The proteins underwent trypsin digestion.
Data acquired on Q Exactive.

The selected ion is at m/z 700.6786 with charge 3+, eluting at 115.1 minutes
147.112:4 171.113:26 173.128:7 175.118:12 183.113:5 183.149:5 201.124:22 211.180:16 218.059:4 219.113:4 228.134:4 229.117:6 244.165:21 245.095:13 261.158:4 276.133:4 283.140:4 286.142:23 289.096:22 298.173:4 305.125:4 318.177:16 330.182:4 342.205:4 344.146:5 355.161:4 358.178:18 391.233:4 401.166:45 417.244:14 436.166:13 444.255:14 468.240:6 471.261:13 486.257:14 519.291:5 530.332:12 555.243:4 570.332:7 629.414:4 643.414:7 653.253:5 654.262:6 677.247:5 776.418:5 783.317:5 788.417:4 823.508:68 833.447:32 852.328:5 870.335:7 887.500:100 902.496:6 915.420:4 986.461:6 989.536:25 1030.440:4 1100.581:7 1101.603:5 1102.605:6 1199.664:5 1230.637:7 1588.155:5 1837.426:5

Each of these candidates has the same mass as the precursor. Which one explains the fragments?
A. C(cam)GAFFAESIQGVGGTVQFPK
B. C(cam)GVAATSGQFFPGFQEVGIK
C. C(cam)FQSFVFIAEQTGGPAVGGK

Answer: A
Matches (b and y ions) = 13 for A, 2 for B and 3 for C.

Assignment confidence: almost certain
Peak identities:
* 833.447 = y8
* 989.536 = y10
* 289.096 = b3
* 244.165 = y2
* 436.166 = b4
* 870.335 = b8
* 1100.581 = y11-NH3
* 654.262 = b6
* 776.418 = y7
* 519.291 = y4
* 852.328 = b8-H2O
* 783.317 = b7
* 391.233 = y3
* 147.112 = y1
* 218.059 = b2
* 276.133 = internal GAF
Apparently also in the isolation window: GIDDIPM(ox)ILVGNK [z=2] - b2 171.113, b3 286.142, y3 318.177, b4 401.166, y4 417.244, y5 530.332, y6 643.414, y8 887.500, y11 1230.637